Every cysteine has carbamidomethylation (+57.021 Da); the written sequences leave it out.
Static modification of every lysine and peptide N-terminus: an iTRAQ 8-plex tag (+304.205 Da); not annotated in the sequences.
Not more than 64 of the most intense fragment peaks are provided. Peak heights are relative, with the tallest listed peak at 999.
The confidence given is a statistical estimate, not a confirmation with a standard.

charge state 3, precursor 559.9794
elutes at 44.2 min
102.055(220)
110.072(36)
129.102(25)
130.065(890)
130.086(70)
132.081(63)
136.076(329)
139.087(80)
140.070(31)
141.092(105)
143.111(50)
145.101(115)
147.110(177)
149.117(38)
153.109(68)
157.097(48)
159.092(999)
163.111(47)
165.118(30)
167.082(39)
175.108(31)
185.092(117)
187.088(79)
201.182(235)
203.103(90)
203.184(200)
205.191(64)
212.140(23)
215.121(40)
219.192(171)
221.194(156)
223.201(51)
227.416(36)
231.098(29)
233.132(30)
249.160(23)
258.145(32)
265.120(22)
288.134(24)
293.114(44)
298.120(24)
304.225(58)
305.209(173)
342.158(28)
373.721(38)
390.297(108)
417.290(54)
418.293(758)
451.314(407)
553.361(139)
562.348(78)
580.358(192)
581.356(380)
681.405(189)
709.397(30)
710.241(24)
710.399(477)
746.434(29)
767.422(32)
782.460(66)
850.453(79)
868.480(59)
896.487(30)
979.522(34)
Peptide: LYEWTTEK (prob. 0.99)
Elemental formula: C64[13C]14H120N16[15N]2O22 | Monoisotopic mass: 1676.9235 Da | Share of listed intensity explained: 59% | Bond coverage: 7 of 7
Ions assigned: 102.055 (imm. E); 136.076 (imm. Y); 159.092 (imm. W); 175.108 (int. TT-CO); 185.092 (int. TT-H2O); 203.103 (int. TT); 231.098 (int. TE); 288.134 (int. WT); 293.114 (int. YE); 305.209 (intact tag); 390.297 (a(1)); 418.293 (b(1)); 451.314 (y(1)); 553.361 (a(2)); 562.348 (y(2)-H2O); 580.358 (y(2)); 581.356 (b(2)); 681.405 (y(3)); 710.399 (b(3)); 782.460 (y(4)); 868.480 (a(4)); 896.487 (b(4)); 979.522 (b(5)-H2O)

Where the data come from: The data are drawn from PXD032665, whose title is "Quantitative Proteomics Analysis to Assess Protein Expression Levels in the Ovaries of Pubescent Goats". Material from Capra hircus was analysed. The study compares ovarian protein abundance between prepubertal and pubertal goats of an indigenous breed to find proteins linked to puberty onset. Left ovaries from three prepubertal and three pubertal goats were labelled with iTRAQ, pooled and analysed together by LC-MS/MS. Enzymatic digestion was performed using trypsin. Instrument used: Q Exactive HF.